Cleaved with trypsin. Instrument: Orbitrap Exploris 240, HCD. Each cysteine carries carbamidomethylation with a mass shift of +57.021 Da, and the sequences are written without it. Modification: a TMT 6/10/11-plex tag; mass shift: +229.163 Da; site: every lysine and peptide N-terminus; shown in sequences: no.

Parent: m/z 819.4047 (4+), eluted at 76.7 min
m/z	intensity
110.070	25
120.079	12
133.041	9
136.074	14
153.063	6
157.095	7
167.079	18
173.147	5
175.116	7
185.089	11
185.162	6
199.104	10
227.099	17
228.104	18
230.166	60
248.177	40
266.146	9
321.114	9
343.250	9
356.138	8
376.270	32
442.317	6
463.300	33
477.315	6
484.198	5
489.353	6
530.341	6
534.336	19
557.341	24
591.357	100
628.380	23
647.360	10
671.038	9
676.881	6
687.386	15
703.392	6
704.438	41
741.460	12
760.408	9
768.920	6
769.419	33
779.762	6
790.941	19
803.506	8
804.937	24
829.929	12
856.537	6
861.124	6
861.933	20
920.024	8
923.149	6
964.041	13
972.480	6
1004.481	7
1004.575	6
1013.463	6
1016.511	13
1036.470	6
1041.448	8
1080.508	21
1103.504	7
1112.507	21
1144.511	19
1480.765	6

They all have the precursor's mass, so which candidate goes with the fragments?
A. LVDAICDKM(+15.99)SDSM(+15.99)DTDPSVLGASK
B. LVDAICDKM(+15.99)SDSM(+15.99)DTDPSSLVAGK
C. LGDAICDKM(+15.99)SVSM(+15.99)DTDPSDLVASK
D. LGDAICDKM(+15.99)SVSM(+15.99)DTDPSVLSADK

(A)
Ion matches (b and y): 15 for A, 11 for B, 4 for C and 2 for D.

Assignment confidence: very strong, 99%
Peak annotations:
ion	m/z
immonium C(cam)	133.04
cleaved tag	230.17
b1+	343.25
y1+	376.27
b2+	442.32
y2+	463.30
y3+	534.34
b3+	557.34
y4+	591.36
b4+	628.38
b8++	687.39
y5+	704.44
b5+	741.46
y6+	803.51
b11++	861.93
b7+	1016.51
b14++	1036.47
b16++	1144.51